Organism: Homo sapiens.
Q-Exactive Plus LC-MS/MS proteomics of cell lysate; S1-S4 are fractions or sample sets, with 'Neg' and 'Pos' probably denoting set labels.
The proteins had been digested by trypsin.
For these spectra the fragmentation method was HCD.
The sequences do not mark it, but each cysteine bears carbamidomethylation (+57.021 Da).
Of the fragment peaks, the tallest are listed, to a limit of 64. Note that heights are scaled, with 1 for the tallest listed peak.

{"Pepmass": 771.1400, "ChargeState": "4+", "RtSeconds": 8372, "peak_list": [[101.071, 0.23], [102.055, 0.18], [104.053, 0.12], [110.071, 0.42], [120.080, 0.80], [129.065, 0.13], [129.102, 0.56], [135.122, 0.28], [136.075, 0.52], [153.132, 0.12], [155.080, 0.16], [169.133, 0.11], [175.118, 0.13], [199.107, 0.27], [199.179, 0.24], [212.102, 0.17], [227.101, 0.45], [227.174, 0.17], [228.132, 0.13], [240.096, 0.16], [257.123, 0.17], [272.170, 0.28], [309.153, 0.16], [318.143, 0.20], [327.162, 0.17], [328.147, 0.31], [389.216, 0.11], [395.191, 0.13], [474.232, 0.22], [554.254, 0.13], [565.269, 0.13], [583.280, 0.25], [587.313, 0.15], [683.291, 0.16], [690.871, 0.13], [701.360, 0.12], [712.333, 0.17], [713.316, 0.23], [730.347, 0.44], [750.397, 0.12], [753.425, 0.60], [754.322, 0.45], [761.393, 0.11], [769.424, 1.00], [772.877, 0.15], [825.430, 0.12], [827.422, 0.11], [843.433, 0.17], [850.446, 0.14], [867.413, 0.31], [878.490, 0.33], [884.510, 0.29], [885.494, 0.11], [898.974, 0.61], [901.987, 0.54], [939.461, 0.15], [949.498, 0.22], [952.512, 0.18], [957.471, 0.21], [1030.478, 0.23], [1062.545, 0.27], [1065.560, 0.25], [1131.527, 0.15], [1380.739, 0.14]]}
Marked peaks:
878.49,y7
1380.74,y12
690.87,y12++
850.45,y15++
898.97,y16++
949.50,y17++
1062.55,y19++
257.12,b2
583.28,b5
730.35,b6
843.43,b7
957.47,b8
129.10,y1-H2O
240.10,b2-NH3
565.27,b5-H2O
712.33,b6-H2O
713.32,b6-NH3
939.46,b8-H2O
101.07,a1
309.15,internal QPT-H2O
318.14,internal PGY
327.16,internal QPT
328.15,internal PET
389.22,internal QFI
474.23,internal PTQF
587.31,internal PTQFI
701.36,internal PTQFIN
102.06,Imm-E
110.07,Imm-H
120.08,Imm-F
136.08,Imm-Y
Putative peptide: QQPTQFINPETPGYVGFANLPNQVHRK picked at isotope +1 [90%]
Modifications: none; Formula: C139H210N40O40; Theoretical neutral mass: 3079.5628 Da; Bond coverage: 10 of 26; Neutral mass: 3080.531 Da (M+1 peak); Residues whose order the peaks leave open: P3-Q5, P9-E10, G13-V15, G16-L20, P21-K27